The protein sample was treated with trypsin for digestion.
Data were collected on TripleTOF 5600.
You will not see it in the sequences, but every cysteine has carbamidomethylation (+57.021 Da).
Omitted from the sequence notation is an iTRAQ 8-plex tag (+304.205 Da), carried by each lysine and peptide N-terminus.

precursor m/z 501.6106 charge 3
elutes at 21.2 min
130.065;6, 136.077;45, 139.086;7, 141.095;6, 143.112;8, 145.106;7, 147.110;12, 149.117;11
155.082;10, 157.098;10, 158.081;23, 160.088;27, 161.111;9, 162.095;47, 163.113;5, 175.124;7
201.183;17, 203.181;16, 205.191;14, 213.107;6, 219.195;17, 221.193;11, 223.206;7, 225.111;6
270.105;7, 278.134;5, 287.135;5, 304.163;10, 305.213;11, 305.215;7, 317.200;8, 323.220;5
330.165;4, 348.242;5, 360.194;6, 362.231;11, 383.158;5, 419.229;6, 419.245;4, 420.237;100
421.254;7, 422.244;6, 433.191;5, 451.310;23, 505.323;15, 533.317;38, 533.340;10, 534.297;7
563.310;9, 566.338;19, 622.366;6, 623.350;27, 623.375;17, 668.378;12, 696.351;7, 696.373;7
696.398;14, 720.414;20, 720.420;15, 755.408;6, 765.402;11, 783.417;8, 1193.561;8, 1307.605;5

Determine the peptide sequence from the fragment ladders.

The precursor m/z of 501.6106 at charge 3+ translates to a neutral mass of 1501.810 Da.

y ladder from the C-terminus, baseline water + proton = 19.018:
y1 451.310: +432.292 = K(+304.21)
y2 566.338: +115.028 = D
y3 623.375: +57.037 = G
y4 720.420: +97.045 = P
From the final y ion to the full peptide (MH+): 782.40 = a gap that this step does not resolve

b ladder as read from the N-terminus, with a proton (1.007) as the base:
b1 420.237: +419.230 = D with the terminal +304.21
b2 533.317: +113.080 = L/I
b3 696.398: +163.081 = Y
b4 783.417: +87.019 = S

It matches DLYSPGDK, which is 1501.824 Da by calculation. Caveat: nothing in these steps tells L from I.

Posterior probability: 99%
Assigned peaks: y1 451.310, y2 566.338, y3 623.375, y4 720.420, b1 420.237, b2 533.317, b3 696.398, b4 783.417, b4-H2O 765.402, a2 505.323, imm. Y 136.077, tag ion 305.213